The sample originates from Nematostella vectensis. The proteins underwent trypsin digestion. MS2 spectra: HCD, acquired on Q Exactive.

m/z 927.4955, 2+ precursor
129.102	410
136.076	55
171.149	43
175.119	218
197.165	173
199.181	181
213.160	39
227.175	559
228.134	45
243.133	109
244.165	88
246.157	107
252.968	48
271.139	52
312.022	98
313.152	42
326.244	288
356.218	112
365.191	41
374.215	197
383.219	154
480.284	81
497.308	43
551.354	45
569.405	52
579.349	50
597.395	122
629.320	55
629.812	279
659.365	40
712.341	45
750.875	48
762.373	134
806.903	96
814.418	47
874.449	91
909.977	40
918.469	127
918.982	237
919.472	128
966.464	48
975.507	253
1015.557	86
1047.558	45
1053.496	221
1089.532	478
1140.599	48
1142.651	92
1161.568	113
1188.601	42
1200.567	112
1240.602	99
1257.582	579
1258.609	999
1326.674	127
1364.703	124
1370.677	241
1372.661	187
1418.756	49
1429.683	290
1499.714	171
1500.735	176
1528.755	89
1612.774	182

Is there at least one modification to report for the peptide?
Yes, this peptide carries carbamidomethylation on C9.

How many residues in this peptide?
15 residues.

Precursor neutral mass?
First m/z − 1.00728, then × 2: 1852.976 Da.

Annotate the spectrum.
ion	m/z
y10	1257.582
y11	1370.677
parent-NH3 2+	918.982
y8	1053.496
y1	175.119
y12	1499.714
y3	383.219
b5	597.395
y9	1200.567
int(ILE)	356.218
y2	246.157
y13 2+	806.903
immonium Y	136.076
a5	569.405
y7	966.464
y5	659.365

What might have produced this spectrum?
KILELGFSC[+57.0215]FYIHAR
Est. probability: 0.90

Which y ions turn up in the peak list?
y1, y2, y3, y5, y7, y8, y9, y10, y11, y12 and y13.

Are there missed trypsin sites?
Uncut after K1; total 1.

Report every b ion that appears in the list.
b5.